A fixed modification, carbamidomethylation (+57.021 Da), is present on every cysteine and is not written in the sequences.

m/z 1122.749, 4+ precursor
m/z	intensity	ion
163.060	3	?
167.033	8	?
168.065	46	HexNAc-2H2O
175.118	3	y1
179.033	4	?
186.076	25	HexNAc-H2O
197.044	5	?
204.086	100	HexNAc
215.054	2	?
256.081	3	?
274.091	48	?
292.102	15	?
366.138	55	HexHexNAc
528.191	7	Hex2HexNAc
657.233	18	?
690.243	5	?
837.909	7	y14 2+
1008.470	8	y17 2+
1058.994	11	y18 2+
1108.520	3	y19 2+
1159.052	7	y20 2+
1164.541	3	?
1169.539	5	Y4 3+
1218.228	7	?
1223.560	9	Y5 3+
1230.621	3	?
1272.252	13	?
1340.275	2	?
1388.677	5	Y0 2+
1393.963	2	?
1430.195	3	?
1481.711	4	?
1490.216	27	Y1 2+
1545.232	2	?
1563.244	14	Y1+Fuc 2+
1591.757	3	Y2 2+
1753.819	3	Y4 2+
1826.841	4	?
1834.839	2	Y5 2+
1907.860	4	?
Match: FVNVTVTPEDQCRPNNVCTGVLTR plus an N-glycan near 1712 Da; its composition is open
Certainty: high

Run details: Protease used: trypsin. Ion dissociation was performed by HCD.